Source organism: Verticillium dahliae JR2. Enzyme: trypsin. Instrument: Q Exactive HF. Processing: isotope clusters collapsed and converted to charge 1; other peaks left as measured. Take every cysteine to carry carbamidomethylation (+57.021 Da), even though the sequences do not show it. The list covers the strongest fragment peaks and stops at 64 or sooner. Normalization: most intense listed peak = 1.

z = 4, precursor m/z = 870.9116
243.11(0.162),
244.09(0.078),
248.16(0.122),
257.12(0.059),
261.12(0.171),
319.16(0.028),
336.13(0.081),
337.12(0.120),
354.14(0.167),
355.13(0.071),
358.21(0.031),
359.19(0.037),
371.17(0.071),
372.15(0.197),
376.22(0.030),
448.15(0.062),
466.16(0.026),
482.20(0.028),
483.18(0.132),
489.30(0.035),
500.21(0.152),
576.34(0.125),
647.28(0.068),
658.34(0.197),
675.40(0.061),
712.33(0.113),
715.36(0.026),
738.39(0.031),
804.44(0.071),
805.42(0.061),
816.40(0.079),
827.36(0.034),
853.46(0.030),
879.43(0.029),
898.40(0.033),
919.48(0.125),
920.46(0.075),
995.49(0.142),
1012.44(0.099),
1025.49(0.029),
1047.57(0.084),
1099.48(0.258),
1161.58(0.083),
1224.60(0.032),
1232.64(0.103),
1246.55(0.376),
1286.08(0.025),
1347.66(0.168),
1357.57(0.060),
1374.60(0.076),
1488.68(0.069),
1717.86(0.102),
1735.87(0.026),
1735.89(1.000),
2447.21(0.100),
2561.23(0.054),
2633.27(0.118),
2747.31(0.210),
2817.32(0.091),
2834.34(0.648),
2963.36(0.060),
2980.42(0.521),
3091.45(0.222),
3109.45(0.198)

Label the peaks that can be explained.
1735.89 y15, 2834.34 y26, 3091.45 y28-H2O, 2747.31 y25, 3109.45 y28, 372.15 b3, 1347.66 y12, 354.14 b3-H2O, 243.11 internal NQ, 500.21 b4, 483.18 b4-NH3, 576.34 y5, 919.48 y8, 248.16 y2, 2633.27 y24, 1232.64 y11, 1717.86 y15-H2O, 2447.21 y22, 2817.32 y26-NH3, 1047.57 y9, 816.40 y22+++, 244.09 b2, 804.44 y7, 355.13 b3-NH3, 371.17 internal NQQ, 647.28 b5, 675.40 y6, 2963.36 y27-H2O, 257.12 internal QQ, 359.19 y3-NH3, 489.30 y4, 738.39 y13++, 358.21 y3-H2O, 376.22 y3, 482.20 b4-H2O

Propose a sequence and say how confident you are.
1. [Acetyl]-SNQQFSNADTGNRPADPYKDANKDEVSLQTK	near certain, 99%